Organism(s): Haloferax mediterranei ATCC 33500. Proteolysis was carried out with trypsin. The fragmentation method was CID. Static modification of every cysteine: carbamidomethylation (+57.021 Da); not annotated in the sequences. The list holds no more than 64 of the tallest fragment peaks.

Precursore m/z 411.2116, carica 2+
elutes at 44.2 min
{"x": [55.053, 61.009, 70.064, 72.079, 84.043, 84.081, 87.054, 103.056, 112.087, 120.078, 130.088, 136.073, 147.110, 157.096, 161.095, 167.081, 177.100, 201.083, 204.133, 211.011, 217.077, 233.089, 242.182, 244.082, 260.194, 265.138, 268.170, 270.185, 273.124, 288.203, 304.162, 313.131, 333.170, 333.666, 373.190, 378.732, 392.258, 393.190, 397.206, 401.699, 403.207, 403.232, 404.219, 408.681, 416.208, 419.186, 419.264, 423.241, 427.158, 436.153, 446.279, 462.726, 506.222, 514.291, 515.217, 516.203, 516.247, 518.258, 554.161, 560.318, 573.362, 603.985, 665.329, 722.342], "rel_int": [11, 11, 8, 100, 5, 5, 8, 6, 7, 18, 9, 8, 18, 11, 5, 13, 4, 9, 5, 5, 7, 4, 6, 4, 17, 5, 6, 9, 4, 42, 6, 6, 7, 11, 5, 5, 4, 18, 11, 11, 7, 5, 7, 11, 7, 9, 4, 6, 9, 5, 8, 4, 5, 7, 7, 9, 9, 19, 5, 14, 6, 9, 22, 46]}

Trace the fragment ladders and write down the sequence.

The precursor at m/z 411.2116 with charge 2+ has a neutral mass of 820.409 Da.

The y ions, taken from the C-terminus, build up from water plus a proton (19.018):
y2 288.203: +269.185 = possibly L/I + R
y3 403.232: +115.029 = D
y4 518.258: +115.026 = D
y5 665.329: +147.071 = F
y6 722.342: +57.013 = G
The whole peptide (MH+) lies 99.07 above the last y ion, matching V

b series from the N-terminal end, starting value H+ (1.007):
b 157.096: +156.089 = possibly R, or G + V
b 304.162: +147.066 = F
b 419.186: +115.024 = D
Taking water and the last b ion from MH+ leaves 384.22 = a stretch that the mass alone does not identify

These singly charged ions give only part of the sequence: VGFDD{269.185}.

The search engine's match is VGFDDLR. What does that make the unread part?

269.185: LR, 269.185 by calculation
The peptide's calculated mass is 820.408 Da.

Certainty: almost certain, 98%
Marked peaks:
72.079,immonium V
112.087,immonium R-NH3
120.078,immonium F
157.096,b_2
288.203,y_2
304.162,b_3
333.170,y_5²⁺
403.232,y_3
419.186,b_4
516.203,b_5-H2O
518.258,y_4
665.329,y_5
722.342,y_6